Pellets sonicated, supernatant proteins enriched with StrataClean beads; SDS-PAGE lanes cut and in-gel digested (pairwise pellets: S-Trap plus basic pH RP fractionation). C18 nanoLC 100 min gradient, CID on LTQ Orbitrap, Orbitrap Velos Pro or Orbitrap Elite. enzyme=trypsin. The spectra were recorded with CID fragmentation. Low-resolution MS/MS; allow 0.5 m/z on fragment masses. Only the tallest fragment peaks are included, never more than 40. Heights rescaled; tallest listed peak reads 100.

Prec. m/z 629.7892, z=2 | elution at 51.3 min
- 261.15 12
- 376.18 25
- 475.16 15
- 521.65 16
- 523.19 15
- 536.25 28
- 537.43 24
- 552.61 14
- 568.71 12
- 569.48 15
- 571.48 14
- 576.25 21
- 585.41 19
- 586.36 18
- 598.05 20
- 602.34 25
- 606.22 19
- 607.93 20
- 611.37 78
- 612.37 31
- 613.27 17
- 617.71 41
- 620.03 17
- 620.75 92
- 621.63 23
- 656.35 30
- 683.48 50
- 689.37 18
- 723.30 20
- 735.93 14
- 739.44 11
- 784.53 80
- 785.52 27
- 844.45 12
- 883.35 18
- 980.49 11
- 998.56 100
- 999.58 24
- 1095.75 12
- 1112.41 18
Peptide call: MEDVTFEM[Oxidation]LK
Confidence: 0.99
PTMs: oxidation on M8
Elemental formula: C54H87N11O19S2
Monoisotopic mass: 1257.5621 Da
Intensity explained: 50%
Bond coverage: 6 of 9
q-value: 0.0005
Source protein: DhaL domain-containing protein (SAMN02745229_02239, A0A1M5ZGR2)
Residues: 548-557
Protein's organism: Butyrivibrio fibrisolvens
Observed mass: 1257.564 Da
Order not shown by the fragments: M1-E2, E7-L9
Annotated peaks: 998.56 y8, 620.75 parent-H2O 2+, 784.53 y6, 683.48 y5, 536.25 y4, 785.52 y6 isotope, 376.18 b3, 999.58 y8 isotope, 576.25 b5, 723.30 b6, 883.35 y7, 1112.41 b9, 475.16 b4, 261.15 b2, 980.49 y8-H2O